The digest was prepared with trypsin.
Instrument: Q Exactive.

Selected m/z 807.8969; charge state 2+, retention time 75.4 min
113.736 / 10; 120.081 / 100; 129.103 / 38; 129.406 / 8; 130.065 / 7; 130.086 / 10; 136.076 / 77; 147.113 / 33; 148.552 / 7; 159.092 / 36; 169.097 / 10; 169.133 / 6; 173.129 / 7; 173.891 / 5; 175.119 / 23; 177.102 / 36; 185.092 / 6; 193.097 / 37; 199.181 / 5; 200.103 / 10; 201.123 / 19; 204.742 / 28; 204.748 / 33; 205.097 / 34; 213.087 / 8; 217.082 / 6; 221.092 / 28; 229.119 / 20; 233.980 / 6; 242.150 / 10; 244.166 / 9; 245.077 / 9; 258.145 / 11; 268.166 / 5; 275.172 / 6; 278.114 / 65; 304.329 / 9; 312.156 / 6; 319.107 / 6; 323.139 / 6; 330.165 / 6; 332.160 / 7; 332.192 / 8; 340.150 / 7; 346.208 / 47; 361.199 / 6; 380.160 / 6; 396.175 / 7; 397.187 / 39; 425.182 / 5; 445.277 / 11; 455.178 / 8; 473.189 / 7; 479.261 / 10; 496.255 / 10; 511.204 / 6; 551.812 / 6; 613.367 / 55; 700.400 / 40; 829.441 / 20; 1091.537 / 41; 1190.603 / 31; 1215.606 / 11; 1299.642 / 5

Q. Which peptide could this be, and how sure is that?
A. {"GYGFVDFESPAVAQK": "very high, 99%"}

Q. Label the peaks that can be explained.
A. imm F (120.081), y1-H2O (129.103), y1-NH3 (130.086), imm Y (136.076), y1 (147.113), PA internal (169.097), GF-CO internal (177.102), SP internal (185.092), a2 (193.097), AQ internal (200.103), GF internal (205.097), ES internal (217.082), b2 (221.092), AVA internal (242.150), y2-NH3 (258.145), PAV internal (268.166), y2 (275.172), b3 (278.114), y3 (346.208), a4 (397.187), b4 (425.182), y4 (445.277), y6 (613.367), y7 (700.400), y8 (829.441), y10 (1091.537), y11 (1190.603)

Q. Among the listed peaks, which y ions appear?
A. y1, y2, y3, y4, y6, y7, y8, y10 and y11.

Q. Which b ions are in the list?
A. b2, b3 and b4.